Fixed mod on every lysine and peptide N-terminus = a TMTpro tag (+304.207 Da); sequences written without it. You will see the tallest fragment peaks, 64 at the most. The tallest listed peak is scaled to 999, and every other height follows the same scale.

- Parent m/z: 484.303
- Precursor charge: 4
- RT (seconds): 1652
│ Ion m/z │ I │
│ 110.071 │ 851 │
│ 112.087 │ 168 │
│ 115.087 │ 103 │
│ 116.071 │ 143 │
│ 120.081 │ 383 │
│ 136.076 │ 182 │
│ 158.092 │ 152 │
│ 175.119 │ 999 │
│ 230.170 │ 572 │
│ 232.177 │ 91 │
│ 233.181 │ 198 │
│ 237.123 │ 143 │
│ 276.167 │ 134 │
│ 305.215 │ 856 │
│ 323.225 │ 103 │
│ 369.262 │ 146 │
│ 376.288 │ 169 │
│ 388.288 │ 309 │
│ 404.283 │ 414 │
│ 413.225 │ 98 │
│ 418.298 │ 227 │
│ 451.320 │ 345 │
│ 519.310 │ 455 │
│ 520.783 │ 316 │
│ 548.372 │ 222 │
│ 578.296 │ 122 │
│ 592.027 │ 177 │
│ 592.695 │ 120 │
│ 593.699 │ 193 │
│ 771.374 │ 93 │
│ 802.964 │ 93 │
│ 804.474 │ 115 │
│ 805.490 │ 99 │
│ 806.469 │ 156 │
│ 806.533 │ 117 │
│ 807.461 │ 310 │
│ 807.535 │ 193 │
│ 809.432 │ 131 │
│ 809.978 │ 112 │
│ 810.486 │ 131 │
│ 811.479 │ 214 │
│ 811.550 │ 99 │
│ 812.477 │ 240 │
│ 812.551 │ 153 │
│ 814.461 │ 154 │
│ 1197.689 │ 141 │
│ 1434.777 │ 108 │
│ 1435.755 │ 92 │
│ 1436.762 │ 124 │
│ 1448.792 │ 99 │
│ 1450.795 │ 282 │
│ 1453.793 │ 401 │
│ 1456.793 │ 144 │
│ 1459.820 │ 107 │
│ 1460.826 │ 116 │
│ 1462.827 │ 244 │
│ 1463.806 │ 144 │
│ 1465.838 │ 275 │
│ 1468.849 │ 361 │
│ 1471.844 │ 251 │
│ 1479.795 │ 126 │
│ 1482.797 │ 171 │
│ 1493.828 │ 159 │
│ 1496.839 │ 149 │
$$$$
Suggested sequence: KLDNTKFR (prob. 85%); something unlisted (prob. 15%)
Mods: only the fixed ones
Elemental formula: C69[13C]21H151N17[15N]6O22
Calculated mass: 1933.1931 Da
Share of listed intensity explained: 20%
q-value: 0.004
Protein: Serine/arginine-rich splicing factor 1 (SRSF1, Q07955)
Residues: 174-181
Observed mass: 1933.183 Da
Stretches of unproven order: L2-F7
Peak labels: y1 at 175.119 | whole tag at 305.215 | immonium F at 120.081 | immonium R-17 at 112.087 | y1-17 at 158.092 | b1^2 at 369.262 | y7 at 1197.689

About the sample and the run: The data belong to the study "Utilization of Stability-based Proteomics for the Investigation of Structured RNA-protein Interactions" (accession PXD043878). organism=Homo sapiens. Sample details: strain: LNCaP; material: nuclear lysate. Cleaved with trypsin. Acquisition details: instrument Orbitrap Exploris 480, fragmentation HCD.